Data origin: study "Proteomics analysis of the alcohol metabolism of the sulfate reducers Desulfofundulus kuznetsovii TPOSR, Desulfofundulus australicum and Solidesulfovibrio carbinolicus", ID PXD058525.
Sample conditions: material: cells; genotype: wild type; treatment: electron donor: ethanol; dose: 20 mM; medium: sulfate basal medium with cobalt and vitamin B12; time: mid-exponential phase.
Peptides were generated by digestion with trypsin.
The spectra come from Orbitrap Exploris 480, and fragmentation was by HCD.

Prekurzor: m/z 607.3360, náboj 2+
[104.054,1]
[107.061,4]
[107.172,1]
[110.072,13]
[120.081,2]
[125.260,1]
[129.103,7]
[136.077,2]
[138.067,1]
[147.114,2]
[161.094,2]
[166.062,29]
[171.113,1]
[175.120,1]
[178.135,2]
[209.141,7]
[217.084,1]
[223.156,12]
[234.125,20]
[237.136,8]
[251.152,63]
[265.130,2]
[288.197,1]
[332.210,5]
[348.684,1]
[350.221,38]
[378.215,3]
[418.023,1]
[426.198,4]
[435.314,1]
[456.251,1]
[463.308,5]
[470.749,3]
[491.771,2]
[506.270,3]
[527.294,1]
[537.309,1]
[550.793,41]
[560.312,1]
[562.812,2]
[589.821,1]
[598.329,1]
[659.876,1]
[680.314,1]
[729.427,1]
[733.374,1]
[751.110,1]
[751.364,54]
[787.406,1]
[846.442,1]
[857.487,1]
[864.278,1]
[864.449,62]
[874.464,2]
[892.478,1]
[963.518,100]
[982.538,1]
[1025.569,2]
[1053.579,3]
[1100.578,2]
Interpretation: IHVLPVETAAAA and a sodium ion in place of a proton (+21.982 Da), position not fixed by the fragments, probability 90%
Matched peaks:
110.07 → Imm-H
161.09 → y2
209.14 → int. HV-CO
223.16 → a2
237.14 → int. HV
251.15 → b2
332.21 → b3-H2O
350.22 → b3
456.25 → b8++
463.31 → b4
491.77 → b9++
527.29 → b10++
550.79 → y11++
562.81 → b11++
598.33 → prec-H2O++
751.36 → y8
846.44 → y9-H2O
864.45 → y9
963.52 → y10
982.54 → b9
1053.58 → b10
1100.58 → y11